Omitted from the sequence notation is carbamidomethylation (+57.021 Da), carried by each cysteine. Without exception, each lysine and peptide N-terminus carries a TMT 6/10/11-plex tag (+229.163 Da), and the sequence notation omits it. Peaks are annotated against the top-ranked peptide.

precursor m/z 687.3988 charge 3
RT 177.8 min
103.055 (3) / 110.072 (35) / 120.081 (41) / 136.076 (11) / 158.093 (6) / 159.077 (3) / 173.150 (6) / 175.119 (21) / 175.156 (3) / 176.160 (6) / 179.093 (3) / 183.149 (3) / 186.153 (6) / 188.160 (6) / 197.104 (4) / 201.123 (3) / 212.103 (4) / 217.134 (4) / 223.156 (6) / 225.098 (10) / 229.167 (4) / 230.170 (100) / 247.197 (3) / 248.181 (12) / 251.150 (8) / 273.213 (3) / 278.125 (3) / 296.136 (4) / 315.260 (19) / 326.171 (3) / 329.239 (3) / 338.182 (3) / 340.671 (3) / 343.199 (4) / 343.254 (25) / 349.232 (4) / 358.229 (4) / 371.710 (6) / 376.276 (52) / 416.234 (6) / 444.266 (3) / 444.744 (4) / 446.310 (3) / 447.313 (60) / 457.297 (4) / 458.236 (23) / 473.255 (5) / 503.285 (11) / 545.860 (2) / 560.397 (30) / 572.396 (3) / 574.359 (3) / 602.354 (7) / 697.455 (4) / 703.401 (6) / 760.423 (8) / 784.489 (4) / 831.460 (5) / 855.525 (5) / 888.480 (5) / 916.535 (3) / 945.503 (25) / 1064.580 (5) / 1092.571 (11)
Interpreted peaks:
376.276  y1
447.313  y2
560.397  y3
697.455  y4
349.232  y4^2
784.489  y5
855.525  y6
343.254  b1
503.285  b2
602.354  b3
703.401  b4
760.423  b5
831.460  b6
888.480  b7
945.503  b8
1092.571  b9
315.260  a1
574.359  a3
1064.580  a9
159.077  int(TG)
197.104  int(SH-CO)
201.123  int(VT)
223.156  int(HL-CO)
225.098  int(SH)
251.150  int(HL)
278.125  int(ASH-H2O)
296.136  int(ASH)
338.182  int(SHL)
110.072  imm(H)
120.081  imm(F)
230.170  tag ion
Possible peptides:
- ICVTGAGGFIASHLAK | 0.99
Chemical formula: C87[13C]8H156N22[15N]2O24S; Theoretical neutral mass: 2059.1654 Da; Error: +4.4 ppm; Bonds covered: 15 of 15; Taxon: Emiliania huxleyi; Measured neutral mass: 2059.175 Da

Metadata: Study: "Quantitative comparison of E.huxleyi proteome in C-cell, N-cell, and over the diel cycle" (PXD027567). The sample was obtained from Emiliania huxleyi. The proteins were cleaved with trypsin. The instrument was Q Exactive HF, and the fragmentation method was HCD.